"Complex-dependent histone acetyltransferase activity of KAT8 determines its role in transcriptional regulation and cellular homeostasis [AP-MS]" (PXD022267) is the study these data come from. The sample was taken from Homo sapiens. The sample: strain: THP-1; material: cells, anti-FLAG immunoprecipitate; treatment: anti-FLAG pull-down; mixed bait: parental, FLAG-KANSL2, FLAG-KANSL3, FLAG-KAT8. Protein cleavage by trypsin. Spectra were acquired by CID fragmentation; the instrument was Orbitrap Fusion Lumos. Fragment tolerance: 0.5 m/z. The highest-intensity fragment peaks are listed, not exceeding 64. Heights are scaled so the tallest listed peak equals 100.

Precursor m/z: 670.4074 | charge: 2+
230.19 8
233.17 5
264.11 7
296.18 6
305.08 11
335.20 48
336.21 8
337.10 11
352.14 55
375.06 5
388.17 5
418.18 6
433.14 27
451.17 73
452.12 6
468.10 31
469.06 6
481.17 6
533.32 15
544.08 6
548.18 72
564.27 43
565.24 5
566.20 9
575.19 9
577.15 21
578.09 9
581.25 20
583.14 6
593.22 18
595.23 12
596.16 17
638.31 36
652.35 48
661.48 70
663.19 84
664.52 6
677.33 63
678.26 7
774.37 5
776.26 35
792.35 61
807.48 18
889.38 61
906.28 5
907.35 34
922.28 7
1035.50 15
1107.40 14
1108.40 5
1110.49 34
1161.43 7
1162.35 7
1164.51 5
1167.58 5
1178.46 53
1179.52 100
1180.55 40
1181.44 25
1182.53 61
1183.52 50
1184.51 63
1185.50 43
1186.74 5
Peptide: (+304.21)-EGGLLDK(+304.21)
Assignment confidence: 0.45
Next best: (+304.21)-GGELLDK(+304.21) - 0.40
Explained peaks, taking the likeliest candidate: 433.14 y1-H2O, 451.17 y1, 452.12 y1 M+1, 548.18 b3, 566.20 y2, 661.48 p-H2O^2, 792.35 y4, 889.38 b6, 906.28 y6